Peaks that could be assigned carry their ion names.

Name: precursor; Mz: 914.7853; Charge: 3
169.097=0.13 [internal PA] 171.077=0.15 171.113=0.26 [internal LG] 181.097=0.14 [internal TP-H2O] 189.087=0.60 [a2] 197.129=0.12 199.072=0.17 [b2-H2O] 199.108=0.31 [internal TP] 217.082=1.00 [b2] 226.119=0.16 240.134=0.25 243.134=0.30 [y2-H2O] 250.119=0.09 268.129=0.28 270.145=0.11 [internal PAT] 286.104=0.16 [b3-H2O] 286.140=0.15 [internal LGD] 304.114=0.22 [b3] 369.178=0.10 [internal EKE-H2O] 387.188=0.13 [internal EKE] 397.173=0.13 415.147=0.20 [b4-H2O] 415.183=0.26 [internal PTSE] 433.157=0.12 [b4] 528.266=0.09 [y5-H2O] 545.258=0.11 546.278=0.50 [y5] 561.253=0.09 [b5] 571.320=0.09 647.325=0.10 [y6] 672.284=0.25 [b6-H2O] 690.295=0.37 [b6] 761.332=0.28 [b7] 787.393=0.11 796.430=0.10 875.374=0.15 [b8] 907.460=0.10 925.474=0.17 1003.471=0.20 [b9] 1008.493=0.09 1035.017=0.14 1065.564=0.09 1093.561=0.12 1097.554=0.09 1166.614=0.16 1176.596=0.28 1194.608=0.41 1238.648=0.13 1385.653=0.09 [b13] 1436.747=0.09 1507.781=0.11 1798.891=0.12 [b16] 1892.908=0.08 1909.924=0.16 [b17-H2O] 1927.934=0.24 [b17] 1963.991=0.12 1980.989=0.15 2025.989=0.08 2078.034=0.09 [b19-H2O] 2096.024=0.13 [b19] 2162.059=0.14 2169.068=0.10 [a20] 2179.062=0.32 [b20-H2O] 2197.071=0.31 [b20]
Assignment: SESEKEANKPLGDREKEPATPTSEL (0.99)
Error: -0.5 ppm; Cleavages seen: 13 of 24; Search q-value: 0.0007; Protein match: Small-subunit processome Utp12 domain-containing protein (CELE_T10B5.3, O76407); Position in protein: 46-70; Neutral mass: 2741.334 Da; Residues the ladder does not order: S1-E2, P10-D13, R14-K16, P18-A19, P21-L25

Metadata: Source species: Caenorhabditis elegans. Conditions of this sample: strain: syp-4::ha(ie29); gfp::cosa-1(meIs8); genotype: HA-tagged SYP-4, GFP-tagged COSA-1; material: meiotic nuclei from germline; time: young adult (48 hours after L1); medium: peptone-enriched nematode growth medium with E. coli OP50; treatment: bait: anti-HA antibody (SYP-4::HA); extract: anti-HA immunoprecipitation, in-gel digestion. The protease used was chymotrypsin.